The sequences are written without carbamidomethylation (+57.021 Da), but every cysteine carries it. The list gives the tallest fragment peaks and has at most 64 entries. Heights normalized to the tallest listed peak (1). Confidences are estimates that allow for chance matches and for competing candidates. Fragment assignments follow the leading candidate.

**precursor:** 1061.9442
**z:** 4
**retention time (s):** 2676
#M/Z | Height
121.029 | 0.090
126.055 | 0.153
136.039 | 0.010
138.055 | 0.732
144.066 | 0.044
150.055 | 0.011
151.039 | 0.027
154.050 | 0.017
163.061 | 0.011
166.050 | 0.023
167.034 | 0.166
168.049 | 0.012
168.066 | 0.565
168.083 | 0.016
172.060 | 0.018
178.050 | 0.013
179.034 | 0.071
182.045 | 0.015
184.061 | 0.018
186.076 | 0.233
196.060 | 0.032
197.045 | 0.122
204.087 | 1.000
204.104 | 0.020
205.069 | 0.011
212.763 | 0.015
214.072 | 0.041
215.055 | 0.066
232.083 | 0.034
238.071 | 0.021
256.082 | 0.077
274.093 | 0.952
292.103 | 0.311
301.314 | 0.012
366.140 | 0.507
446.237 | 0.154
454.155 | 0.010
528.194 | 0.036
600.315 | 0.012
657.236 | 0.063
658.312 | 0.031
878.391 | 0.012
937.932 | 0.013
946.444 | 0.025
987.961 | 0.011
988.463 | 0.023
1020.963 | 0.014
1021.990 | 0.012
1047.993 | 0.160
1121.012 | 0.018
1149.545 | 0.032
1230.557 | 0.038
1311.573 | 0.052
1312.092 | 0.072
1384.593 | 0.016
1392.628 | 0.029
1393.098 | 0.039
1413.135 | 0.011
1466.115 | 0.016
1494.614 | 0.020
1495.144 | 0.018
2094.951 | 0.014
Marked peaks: [(138.055, "oxonium HexNAc fragment"), (144.066, "oxonium HexNAc fragment"), (168.066, "oxonium HexNAc-2H2O"), (186.076, "oxonium HexNAc-H2O"), (204.087, "oxonium HexNAc"), (274.093, "oxonium NeuAc-H2O"), (292.103, "oxonium NeuAc"), (366.140, "oxonium HexHexNAc"), (446.237, "y4+"), (528.194, "oxonium Hex2HexNAc"), (600.315, "b5+"), (657.236, "oxonium HexHexNAcNeuAc"), (658.312, "y6+"), (878.391, "y8+"), (946.444, "Y0++"), (1047.993, "Y1++"), (1121.012, "Y1+Fuc++"), (1149.545, "Y2++"), (1230.557, "Y3++"), (1311.573, "Y4++"), (1392.628, "Y5++"), (2094.951, "Y1+")]
Top hit: TVYVHAN[+2350.8304]QTGYPDPSSR at M+2
Confidence: 0.90
Other possibilities: nothing close
Modifications: an N-glycan of composition HexNAc4Hex5Fuc1NeuAc2 on N7
Formula: C172H268N30O93
Calculated mass: 4241.7164 Da
Backbone bonds with an ion: 4 of 16
Protein: Aggrecan core protein (ACAN, P16112)
Location: 327-343
Taxon: Homo sapiens

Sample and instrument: The analysed material came from Homo sapiens. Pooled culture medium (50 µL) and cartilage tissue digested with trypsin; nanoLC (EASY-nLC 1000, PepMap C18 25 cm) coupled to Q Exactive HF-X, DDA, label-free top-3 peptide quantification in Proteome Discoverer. Sample details: material: articular cartilage; clinical group: normal (Collins grade 0-1); treatment: no treatment; time: 21 days culture; medium: low-glucose phenol red-free DMEM. Proteins were digested with trypsin. The spectra come from Q Exactive HF-X, and fragmentation was by HCD.